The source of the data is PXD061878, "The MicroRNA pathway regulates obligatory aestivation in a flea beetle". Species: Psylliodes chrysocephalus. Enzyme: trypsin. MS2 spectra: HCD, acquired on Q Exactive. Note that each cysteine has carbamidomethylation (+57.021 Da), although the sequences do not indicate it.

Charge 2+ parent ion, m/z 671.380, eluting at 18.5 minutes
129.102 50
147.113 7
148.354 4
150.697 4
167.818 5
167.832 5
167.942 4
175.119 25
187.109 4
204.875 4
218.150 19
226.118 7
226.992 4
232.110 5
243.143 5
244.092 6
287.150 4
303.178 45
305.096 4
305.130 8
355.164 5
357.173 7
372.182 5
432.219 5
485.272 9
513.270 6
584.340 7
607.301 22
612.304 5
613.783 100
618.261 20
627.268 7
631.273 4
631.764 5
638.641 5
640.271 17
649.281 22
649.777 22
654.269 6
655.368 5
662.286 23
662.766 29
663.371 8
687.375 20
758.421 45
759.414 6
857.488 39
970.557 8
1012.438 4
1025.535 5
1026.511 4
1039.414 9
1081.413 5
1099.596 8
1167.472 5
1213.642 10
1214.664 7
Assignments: y1 +K (147.113) | y2 +A (218.150) | y7 (687.375) | y8 +A (758.421) | y9 +V (857.488) | y10 +L (970.557) | y11 +E (1099.596) | y12 +N (1213.642) | b2 +KN (243.143) | b3 +E (372.182) | b4 +L (485.272) | b5 +V (584.340) | b6 +A (655.368) | b10 (1025.535) | b10 2+ (513.270) | y1-H2O (129.102) | b2-NH3 (226.118) | b3-NH3 (355.164) | int(NEL) (357.173)
Plausible peptides:
1. KNELVAGAQNVAK, probability 99%
Mods: none
Calculated monoisotopic mass: 1340.7412 Da
Cleavages seen: 9 of 12
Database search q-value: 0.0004
Protein's organism: Psylliodes chrysocephalus
Order taken from the database: G7-N10